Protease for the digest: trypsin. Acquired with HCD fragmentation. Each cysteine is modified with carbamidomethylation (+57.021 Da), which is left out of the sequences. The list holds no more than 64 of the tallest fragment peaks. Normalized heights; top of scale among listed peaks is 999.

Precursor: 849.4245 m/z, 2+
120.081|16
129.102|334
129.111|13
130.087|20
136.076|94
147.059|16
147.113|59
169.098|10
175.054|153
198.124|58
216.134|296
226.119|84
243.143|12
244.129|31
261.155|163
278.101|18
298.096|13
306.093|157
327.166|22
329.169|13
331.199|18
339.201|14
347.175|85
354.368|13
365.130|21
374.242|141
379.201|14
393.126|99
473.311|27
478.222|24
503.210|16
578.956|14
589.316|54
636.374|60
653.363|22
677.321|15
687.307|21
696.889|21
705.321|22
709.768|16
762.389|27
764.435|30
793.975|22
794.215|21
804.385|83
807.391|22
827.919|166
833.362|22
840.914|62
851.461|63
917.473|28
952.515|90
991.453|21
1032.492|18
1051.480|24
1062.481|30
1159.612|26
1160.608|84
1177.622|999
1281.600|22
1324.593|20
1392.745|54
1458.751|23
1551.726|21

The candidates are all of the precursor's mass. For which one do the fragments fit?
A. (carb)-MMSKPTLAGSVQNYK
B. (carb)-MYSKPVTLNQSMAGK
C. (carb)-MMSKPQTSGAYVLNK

Answer: C
Matched b and y fragment ions: 11 for A, 4 for B and 21 for C.

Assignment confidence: 0.99
Annotated peaks: y1 at 147.113, y2 at 261.155, y3 at 374.242, y4 at 473.311, y5 at 636.374, y7 at 764.435, y8 at 851.461, y9 at 952.515, y11 at 1177.622, y11^2+ at 589.316, y12^2+ at 653.363, y13 at 1392.745, y13^2+ at 696.889, y14^2+ at 762.389, b1 at 175.054, b2 at 306.093, b3 at 393.126, b9 at 991.453, b10 at 1062.481, b12 at 1324.593, b14 at 1551.726, y1-H2O at 129.102, y1-NH3 at 130.087, y2-H2O at 243.143, y2-NH3 at 244.129, y11-H2O at 1159.612, y11-NH3 at 1160.608, b4-H2O at 503.210, a1 at 147.059, a2 at 278.101, a3 at 365.130, prec-NH3^2+ at 840.914, internal PQ-CO at 198.124, internal SK at 216.134, internal PQ at 226.119, internal PQT at 327.166, internal MSK at 347.175, imm. Y at 136.076